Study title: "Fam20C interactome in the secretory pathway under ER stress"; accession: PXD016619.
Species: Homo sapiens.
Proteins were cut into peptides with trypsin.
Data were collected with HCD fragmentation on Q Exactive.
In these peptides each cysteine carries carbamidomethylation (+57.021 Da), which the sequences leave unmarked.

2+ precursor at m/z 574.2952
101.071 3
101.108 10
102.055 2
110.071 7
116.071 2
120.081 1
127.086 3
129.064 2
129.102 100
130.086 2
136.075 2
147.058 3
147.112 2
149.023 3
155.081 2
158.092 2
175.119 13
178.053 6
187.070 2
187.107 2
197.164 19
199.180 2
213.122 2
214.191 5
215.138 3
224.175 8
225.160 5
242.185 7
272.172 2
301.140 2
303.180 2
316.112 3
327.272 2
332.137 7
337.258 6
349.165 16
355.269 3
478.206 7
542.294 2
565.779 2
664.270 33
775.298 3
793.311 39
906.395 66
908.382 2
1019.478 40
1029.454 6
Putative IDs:
1) KIIVDDDDSK (secure)
Modified residues: none
Mass error: -0.9 ppm
Bond coverage: 5 of 9
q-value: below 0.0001
From protein: Maspardin (SPG21, Q9NZD8)
Location: 21-30
Precursor neutral mass: 1146.576 Da
Interpreted peaks: 147.112 = y1, 349.165 = y3, 793.311 = y7, 906.395 = y8, 1019.478 = y9, 242.185 = b2, 355.269 = b3, 129.102 = y1-H2O, 130.086 = y1-NH3, 332.137 = y3-NH3, 775.298 = y7-H2O, 224.175 = b2-H2O, 225.160 = b2-NH3, 337.258 = b3-H2O, 101.108 = a1, 214.191 = a2, 327.272 = a3, 565.779 = precursor-NH3^2+